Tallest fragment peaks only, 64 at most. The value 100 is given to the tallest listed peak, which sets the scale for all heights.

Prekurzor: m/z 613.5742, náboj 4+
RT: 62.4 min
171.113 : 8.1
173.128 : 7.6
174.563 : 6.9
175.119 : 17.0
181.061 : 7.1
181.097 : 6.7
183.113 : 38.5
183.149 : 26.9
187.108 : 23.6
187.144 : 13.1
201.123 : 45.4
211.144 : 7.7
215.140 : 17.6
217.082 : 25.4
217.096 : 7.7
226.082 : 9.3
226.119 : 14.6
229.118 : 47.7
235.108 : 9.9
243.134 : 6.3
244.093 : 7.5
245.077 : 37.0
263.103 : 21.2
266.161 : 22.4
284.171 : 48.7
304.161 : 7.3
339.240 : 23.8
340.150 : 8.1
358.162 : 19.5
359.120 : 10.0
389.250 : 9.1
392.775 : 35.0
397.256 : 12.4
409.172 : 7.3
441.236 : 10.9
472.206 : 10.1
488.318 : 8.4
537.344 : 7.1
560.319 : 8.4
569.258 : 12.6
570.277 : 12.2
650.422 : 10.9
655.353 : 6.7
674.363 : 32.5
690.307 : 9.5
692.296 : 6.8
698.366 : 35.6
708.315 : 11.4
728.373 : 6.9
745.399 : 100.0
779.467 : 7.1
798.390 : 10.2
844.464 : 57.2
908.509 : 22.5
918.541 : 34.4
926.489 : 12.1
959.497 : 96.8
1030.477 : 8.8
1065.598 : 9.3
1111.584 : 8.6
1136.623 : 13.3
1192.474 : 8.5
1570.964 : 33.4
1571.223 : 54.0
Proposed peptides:
  LDENPLKPTLEEIDVANYLHK - 99%
Modifications: none; Calculated mass: 2450.2693 Da; Share of listed intensity explained: 47%; Bond coverage: 11 of 20; Organism: Schistosoma mansoni; Neutral mass: 2450.268 Da
Fragment assignments:
201.123 a2
229.118 b2
266.161 y2-18
284.171 y2
339.240 internal PLK
340.150 b3-18
358.162 b3
359.120 internal DEN
397.256 y3
441.236 internal PTLE
472.206 b4
537.344 internal PLKPT
560.319 y4
569.258 b5
570.277 internal PTLEE
650.422 internal PLKPTL
674.363 y5
728.373 y6-17
745.399 y6
844.464 y7
959.497 y8

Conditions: Species sampled: Schistosoma mansoni. Recorded for this sample: material: esophageal fragment; time: adult, 45 days after mouse infection. Enzyme used for proteolysis: trypsin.